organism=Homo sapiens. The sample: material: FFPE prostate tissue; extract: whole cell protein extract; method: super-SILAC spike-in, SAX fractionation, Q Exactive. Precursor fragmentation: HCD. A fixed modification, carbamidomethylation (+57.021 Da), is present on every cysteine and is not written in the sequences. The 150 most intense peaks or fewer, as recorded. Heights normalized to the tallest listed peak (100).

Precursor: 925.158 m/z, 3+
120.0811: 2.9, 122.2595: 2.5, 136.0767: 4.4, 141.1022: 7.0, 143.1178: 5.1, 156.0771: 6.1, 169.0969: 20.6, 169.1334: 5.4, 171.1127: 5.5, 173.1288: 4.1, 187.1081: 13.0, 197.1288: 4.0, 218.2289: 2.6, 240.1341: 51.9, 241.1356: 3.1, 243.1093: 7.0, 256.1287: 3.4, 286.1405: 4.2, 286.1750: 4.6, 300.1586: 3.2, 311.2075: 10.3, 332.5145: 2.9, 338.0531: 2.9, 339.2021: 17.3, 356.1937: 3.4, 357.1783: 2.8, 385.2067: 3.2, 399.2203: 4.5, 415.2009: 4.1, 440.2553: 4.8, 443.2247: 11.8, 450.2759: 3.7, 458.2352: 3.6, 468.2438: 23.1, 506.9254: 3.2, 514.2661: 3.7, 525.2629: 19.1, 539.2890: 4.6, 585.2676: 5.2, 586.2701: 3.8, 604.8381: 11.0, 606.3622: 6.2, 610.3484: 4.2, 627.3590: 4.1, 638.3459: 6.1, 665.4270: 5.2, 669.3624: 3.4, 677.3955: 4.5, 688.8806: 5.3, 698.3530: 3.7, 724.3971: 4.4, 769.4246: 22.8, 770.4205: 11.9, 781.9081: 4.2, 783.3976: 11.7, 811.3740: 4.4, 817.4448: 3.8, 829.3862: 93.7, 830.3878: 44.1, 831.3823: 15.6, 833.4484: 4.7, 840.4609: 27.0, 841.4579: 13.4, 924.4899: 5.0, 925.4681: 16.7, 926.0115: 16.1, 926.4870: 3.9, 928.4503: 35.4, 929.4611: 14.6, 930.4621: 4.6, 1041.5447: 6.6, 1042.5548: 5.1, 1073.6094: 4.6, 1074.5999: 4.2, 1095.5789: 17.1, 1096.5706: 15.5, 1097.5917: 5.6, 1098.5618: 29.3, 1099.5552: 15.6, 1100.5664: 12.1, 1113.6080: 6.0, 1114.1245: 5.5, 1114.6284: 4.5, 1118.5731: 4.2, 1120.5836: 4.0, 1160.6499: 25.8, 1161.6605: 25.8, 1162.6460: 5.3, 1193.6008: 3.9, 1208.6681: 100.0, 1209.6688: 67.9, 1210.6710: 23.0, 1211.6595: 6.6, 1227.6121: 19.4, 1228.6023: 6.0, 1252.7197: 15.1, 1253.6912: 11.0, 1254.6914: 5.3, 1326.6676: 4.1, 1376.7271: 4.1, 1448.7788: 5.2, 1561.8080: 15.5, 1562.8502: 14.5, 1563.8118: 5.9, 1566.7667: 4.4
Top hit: YPPGVVGVAPTGIPAAVEGIVPSAMSLSH
Confidence in the match: 0.99
Formula: C126H201N31O37S; Share of listed intensity explained: 62%; Protein: C-terminal-binding protein 1 (CTBP1, Q13363); Species: Homo sapiens; Measured neutral mass: 2772.452 Da; Stretches of unproven order: Y1-G4, V6-V8, P10-G12, P14-A16, P22-M25
Ions assigned:
156.0771: y1+ +H
243.1093: y2+ +S
356.1937: y3+ +L
443.2247: y4+ +S
829.3862: y8+
928.4503: y9+ +V
1041.5447: y10+ +I
1098.5618: y11+ +G
1227.6121: y12+ +E
1326.6676: y13+ +V
783.3976: y16++ +PAA
415.2009: b4+
514.2661: b5+ +V
769.4246: b8+ +VGV
840.4609: b9+ +A
1095.5789: b12+ +PTG
1208.6681: b13+ +I
811.3740: y8-H2O+
141.1022: AP-CO internal
143.1178: VA-CO internal
169.0969: AP internal
169.1334: VP-CO internal
171.1127: VA internal
197.1288: VP internal
240.1341: PAA internal
256.1287: PTG internal
286.1405: VEG internal
339.2021: GIPA internal
357.1783: AVEG internal
468.2438: PAAVE internal
525.2629: PAAVEG internal
136.0767: imm. Y
241.1356: PAA internal isotope
830.3878: y8+ isotope
841.4579: b9+ isotope
929.4611: y9+ isotope
930.4621: y9+ 2nd isotope
1042.5548: y10+ isotope
1209.6688: b13+ isotope
1210.6710: b13+ 2nd isotope